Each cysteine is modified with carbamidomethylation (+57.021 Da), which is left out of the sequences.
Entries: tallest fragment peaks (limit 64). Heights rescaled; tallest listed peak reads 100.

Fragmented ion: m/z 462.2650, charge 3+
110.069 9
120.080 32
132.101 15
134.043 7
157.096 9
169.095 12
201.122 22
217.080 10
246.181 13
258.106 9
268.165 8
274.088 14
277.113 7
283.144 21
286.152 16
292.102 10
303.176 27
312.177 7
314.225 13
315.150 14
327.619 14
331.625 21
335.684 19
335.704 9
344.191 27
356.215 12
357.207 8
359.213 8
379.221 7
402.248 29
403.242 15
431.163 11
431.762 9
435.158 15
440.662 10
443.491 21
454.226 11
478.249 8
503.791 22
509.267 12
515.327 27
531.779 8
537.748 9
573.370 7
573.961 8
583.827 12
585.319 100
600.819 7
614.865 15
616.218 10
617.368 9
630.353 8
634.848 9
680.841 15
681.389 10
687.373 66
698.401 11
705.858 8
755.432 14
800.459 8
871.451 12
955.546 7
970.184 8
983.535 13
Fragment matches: y2 +QR at 303.176 | y3 +V at 402.248 | y4 +L at 515.327 | y5 +D at 630.353 | y6 +G at 687.373 | y6²⁺ at 344.191 | y7 +I at 800.459 | b3 +KID at 357.207 | b5 +DL at 585.319 | b6 +I at 698.401 | b7 +G at 755.432 | b9 +DL at 983.535 | y2-NH3 at 286.152 | b4-H2O at 454.226 | a9 at 955.546
Best hit: KIDDLIGDLVQR
Match confidence: 0.99
Mods: none
Elemental formula: C60H105N17O20
Intensity explained: 39%
Bonds covered: 7 of 11
From protein: Bis(5'-adenosyl)-triphosphatase ENPP4 (ENPP4, Q9Y6X5)
Position in protein: 209-220
Protein's organism: Homo sapiens
Neutral mass: 1383.773 Da
Order taken from the database: K1-D3, D4-L5, Q11-R12

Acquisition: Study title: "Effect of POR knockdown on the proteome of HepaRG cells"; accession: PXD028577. The sample material stems from Homo sapiens. The peptides come from proteins digested with trypsin. Instrument | 6550 iFunnel Q-TOF LC/MS.